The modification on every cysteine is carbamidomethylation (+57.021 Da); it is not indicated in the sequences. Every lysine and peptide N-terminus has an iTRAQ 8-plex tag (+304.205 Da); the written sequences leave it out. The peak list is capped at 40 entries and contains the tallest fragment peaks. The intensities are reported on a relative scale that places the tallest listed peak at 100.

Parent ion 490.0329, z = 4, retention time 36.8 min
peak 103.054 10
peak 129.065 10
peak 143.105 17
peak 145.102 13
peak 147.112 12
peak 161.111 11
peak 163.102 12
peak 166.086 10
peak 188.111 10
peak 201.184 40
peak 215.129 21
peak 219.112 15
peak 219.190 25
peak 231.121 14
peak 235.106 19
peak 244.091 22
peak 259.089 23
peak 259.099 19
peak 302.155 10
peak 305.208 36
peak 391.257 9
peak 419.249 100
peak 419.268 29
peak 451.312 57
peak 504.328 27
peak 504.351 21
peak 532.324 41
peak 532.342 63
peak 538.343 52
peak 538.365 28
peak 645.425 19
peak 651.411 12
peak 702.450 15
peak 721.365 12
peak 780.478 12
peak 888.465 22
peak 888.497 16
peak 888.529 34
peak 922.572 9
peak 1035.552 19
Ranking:
- NLLGADFAAELSK (prob. 0.99)
Monoisotopic mass: 1956.1142 Da
Observed mass: 1956.102 Da
Order taken from the database: A5-D6, E10-L11
Peak annotations: {"451.312": "y1", "538.343": "y2", "780.478": "y4", "419.249": "b1", "532.342": "b2", "645.425": "b3", "702.450": "b4", "888.497": "b6", "1035.552": "b7", "391.257": "a1", "504.351": "a2", "244.091": "internal-GAD", "305.208": "whole tag"}

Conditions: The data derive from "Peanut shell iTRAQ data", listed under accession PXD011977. Sample source (organism): Arachis hypogaea. Conditions of this sample: run type: fraction series; material: shell; extract: high-pH reversed-phase peptide fraction; itraq channels: mixed treatment conditions. The enzyme used for digestion was trypsin. Acquired on TripleTOF 5600.